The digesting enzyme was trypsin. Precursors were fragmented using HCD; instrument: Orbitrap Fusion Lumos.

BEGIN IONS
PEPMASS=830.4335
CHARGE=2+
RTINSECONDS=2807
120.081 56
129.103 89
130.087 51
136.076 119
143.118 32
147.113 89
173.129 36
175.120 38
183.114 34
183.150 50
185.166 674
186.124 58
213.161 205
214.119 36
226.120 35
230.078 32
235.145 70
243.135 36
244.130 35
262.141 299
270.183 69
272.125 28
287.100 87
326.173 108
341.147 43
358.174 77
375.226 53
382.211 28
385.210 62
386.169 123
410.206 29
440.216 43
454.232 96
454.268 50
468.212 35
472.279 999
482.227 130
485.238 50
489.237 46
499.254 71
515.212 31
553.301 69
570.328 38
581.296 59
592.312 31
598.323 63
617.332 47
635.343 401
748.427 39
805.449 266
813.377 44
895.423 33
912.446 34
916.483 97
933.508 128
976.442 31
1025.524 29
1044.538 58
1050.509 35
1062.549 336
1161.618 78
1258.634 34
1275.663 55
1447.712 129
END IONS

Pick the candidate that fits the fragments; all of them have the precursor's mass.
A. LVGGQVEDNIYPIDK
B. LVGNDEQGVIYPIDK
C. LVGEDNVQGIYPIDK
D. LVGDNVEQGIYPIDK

D
The matched b and y ions number 11 for A, 14 for B, 13 for C and 19 for D.

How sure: near certain
What each peak is: 129.103 is y1-H2O | 130.087 is y1-NH3 | 136.076 is Y immonium | 147.113 is y1 | 185.166 is a2 | 186.124 is NV-CO internal | 213.161 is b2 | 214.119 is NV internal | 230.078 is DN internal | 244.130 is y2-H2O | 262.141 is y2 | 270.183 is b3 | 272.125 is VGD internal | 287.100 is GDN internal | 326.173 is PID internal | 375.226 is y3 | 385.210 is b4 | 386.169 is VGDN internal | 454.268 is y4-H2O | 472.279 is y4 | 482.227 is b5-NH3 | 489.237 is YPID internal | 499.254 is b5 | 570.328 is a6 | 581.296 is b6-NH3 | 598.323 is b6 | 617.332 is y5-H2O | 635.343 is y5 | 748.427 is y6 | 805.449 is y7 | 895.423 is b9-NH3 | 912.446 is b9 | 916.483 is y8-NH3 | 933.508 is y8 | 1025.524 is b10 | 1044.538 is y9-H2O | 1062.549 is y9 | 1161.618 is y10 | 1258.634 is y11-NH3 | 1275.663 is y11 | 1447.712 is y13